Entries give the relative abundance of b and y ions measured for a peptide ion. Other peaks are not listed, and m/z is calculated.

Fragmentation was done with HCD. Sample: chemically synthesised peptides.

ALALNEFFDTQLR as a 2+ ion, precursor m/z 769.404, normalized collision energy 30
256.166 (100) [b3]
1169.559 (98) [y9]
926.473 (92) [y7]
185.128 (78) [b2]
779.405 (74) [y6]
1055.516 (51) [y8]
632.336 (36) [y5]
517.309 (30) [y4]
1282.643 (29) [y10]
1353.680 (20) [y11]
175.119 (13) [y1]
612.335 (10) [b6]
288.203 (8) [y2]
369.250 (8) [b4]
416.262 (7) [y3]

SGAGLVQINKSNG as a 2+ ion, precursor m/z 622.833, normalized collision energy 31
859.463 (100) [y8]
760.395 (87) [y7]
386.203 (84) [b5]
632.336 (68) [y6]
273.119 (65) [b4]
519.252 (64) [y5]
613.330 (34) [b7]
145.061 (33) [b2]
405.209 (33) [y4]
485.272 (30) [b6]
216.098 (29) [b3]
1029.569 (16) [y10]
972.547 (13) [y9]

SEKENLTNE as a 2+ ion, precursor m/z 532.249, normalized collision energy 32
262.103 (100) [y2]
847.416 (100) [y7]
148.060 (68) [y1]
701.346 (65) [b6]
588.262 (56) [b5]
217.082 (50) [b2]
488.733 (47) [y8^2]
424.211 (44) [y7^2]
458.722 (40) [b8^2]
802.394 (40) [b7]
719.321 (38) [y6]
976.458 (35) [y8]
474.219 (21) [b4]
590.278 (21) [y5]
401.701 (13) [b7^2]
363.151 (11) [y3]

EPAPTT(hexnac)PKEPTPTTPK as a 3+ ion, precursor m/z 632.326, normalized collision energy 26
799.420 (100) [y13^2]
244.166 (93) [y2]
741.414 (68) [y7]
543.314 (61) [y5]
548.306 (58) [y10^2]
1095.604 (43) [y10]
834.938 (38) [y14^2]
371.211 (27) [y7^2]
272.160 (23) [y5^2]
345.213 (14) [y3]
870.457 (13) [y8]
298.140 (9) [b3]
227.103 (6) [b2]
750.893 (6) [y12^2]
626.309 (5) [b10^2]
700.369 (5) [y11^2]
644.361 (4) [y6]

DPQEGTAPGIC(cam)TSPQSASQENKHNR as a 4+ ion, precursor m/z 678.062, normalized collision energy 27
698.340 (100) [y12^2]
872.395 (81) [y15^2]
792.380 (62) [y14^2]
741.856 (46) [y13^2]
853.369 (37) [b9]
670.985 (36) [y18^3]
699.294 (28) [b7]
966.453 (22) [b10]
465.896 (19) [y12^3]
581.932 (18) [y15^3]
628.257 (8) [b6]
585.784 (6) [y10^2]
341.146 (5) [b3]
470.188 (5) [b4]
494.906 (5) [y13^3]
957.448 (5) [y17^2]
426.221 (4) [y3]
649.813 (4) [y11^2]
527.210 (3) [b5]
619.627 (3) [y16^3]
694.664 (3) [y19^3]
928.937 (3) [y16^2]
1012.492 (3) [y8]
175.119 (2) [y1]
668.359 (2) [y5]
1126.483 (2) [b11]
1170.561 (2) [y10]
289.162 (1) [y2]
925.460 (1) [y7]

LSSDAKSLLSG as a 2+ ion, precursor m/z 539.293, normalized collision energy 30
163.071 (100) [y2]
201.123 (74) [b2]
877.463 (55) [y9]
802.430 (52) [b8]
964.495 (37) [y10]
915.515 (29) [b9]
602.314 (16) [b6]
675.404 (16) [y7]
689.346 (14) [b7]
790.430 (11) [y8]
604.366 (9) [y6]
276.155 (6) [y3]
401.719 (4) [b8^2]
403.182 (4) [b4]
474.219 (3) [b5]
476.271 (2) [y5]
501.777 (2) [b10^2]

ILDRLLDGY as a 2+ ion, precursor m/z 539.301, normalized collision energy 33
851.426 (100) [y7]
964.510 (67) [y8]
839.499 (53) [b7]
182.081 (50) [y1]
896.520 (37) [b8]
239.103 (30) [y2]
724.472 (29) [b6]
498.303 (18) [b4]
611.388 (15) [b5]
736.399 (12) [y6]
227.175 (11) [b2]
354.130 (5) [y3]
342.202 (1) [b3]
467.214 (1) [y4]

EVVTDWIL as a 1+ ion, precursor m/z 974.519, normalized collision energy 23
730.341 (100) [b6]
843.425 (99) [b7]
544.261 (26) [b5]
647.340 (11) [y5]
328.187 (6) [b3]
429.234 (6) [b4]
746.408 (5) [y6]
229.118 (4) [b2]
431.265 (4) [y3]

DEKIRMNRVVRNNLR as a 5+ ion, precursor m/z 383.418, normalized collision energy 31
386.233 (100) [y6^2]
175.119 (32) [y1]
435.767 (25) [y7^2]
424.575 (22) [y10^3]
288.203 (10) [y2]
557.002 (10) [y13^3]
402.246 (8) [y3]
516.289 (6) [y4]
380.895 (5) [y9^3]
245.077 (4) [b2]
336.699 (4) [y5^2]
476.609 (4) [y11^3]
342.881 (2) [y8^3]
414.564 (2) [b10^3]
466.598 (2) [b11^3]
514.304 (2) [y12^3]
636.359 (2) [y10^2]

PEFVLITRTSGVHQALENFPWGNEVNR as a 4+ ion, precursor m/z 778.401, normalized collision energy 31
971.469 (100) [y8]
688.337 (71) [y6]
997.029 (67) [b18^2]
486.238 (64) [y8^2]
874.417 (54) [y7]
1070.563 (28) [b19^2]
665.022 (26) [b18^3]
940.007 (24) [b17^2]
818.944 (21) [b15^2]
227.103 (20) [b2]
783.425 (18) [b14^2]
546.298 (14) [b15^3]
627.007 (13) [b17^3]
631.316 (12) [y5]
374.171 (10) [b3]
719.396 (9) [b13^2]
175.119 (8) [y1]
388.230 (8) [y3]
1300.726 (8) [b12]
522.619 (7) [b14^3]
714.044 (7) [b19^3]
827.429 (7) [b22^3]
1232.581 (7) [y10]
473.239 (6) [b4]
559.773 (6) [y9^2]
1118.538 (6) [y9]
517.273 (5) [y4]
583.993 (5) [b16^3]
586.324 (5) [b5]
941.480 (5) [b25^3]
955.469 (5) [y16^2]
289.162 (4) [y2]
746.395 (4) [b20^3]
1437.785 (4) [b13]
650.867 (2) [b12^2]
962.167 (2) [y25^3]
1361.623 (2) [y11]
478.782 (1) [b8^2]

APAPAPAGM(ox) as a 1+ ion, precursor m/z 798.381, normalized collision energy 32
391.165 (100) [y4]
559.254 (45) [y6]
408.224 (23) [b5]
337.187 (22) [b4]
169.097 (16) [b2]
240.134 (14) [b3]
223.075 (10) [y2]
462.202 (7) [y5]
576.314 (6) [b7]
630.292 (6) [y7]
294.112 (4) [y3]
727.344 (4) [y8]
633.336 (3) [b8]
166.053 (2) [y1]
505.277 (2) [b6]

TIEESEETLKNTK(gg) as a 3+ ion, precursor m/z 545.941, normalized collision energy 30
215.139 (100) [b2]
604.341 (64) [y4]
261.156 (53) [y1]
818.473 (52) [y6]
711.341 (46) [y11^2]
717.425 (37) [y5]
362.203 (34) [y2]
947.516 (31) [y7]
476.246 (26) [y3]
1163.590 (25) [y9]
582.299 (19) [y9^2]
344.182 (18) [b3]
646.820 (15) [y10^2]
1076.558 (13) [y8]
580.788 (11) [b10^2]
637.809 (9) [b11^2]
473.224 (7) [b4]
409.740 (4) [y6^2]

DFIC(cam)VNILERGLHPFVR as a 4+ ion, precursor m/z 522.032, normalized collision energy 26
570.647 (100) [y14^3]
608.342 (72) [y15^3]
263.103 (27) [b2]
725.917 (20) [y12^2]
517.304 (19) [y13^3]
775.452 (14) [y13^2]
518.309 (11) [y4]
612.354 (9) [y10^2]
855.467 (8) [y14^2]
484.281 (7) [y12^3]
259.658 (6) [y4^2]
376.187 (4) [b3]
668.896 (4) [y11^2]
555.812 (3) [y9^2]
328.187 (2) [y5^2]
491.291 (2) [y8^2]
655.367 (1) [y5]

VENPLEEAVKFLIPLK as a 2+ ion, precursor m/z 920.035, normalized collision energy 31
357.250 (100) [y3]
748.958 (41) [y13^2]
805.979 (22) [y14^2]
147.113 (17) [y1]
229.118 (15) [b2]
343.161 (14) [b3]
882.420 (14) [b8]
1157.729 (14) [y10]
1286.772 (13) [y11]
858.581 (12) [y7]
470.334 (11) [y4]
730.486 (10) [y6]
260.197 (9) [y2]
957.650 (9) [y8]
981.489 (9) [b9]
1496.909 (9) [y13]
1028.687 (7) [y9]
1256.652 (7) [b11]
1482.820 (7) [b13]
1369.736 (6) [b12]
440.214 (5) [b4]
682.341 (5) [b6]
553.298 (4) [b5]
811.383 (4) [b7]
870.501 (4) [y15^2]
583.418 (2) [y5]
643.890 (1) [y11^2]
700.432 (1) [y12^2]
1399.856 (1) [y12]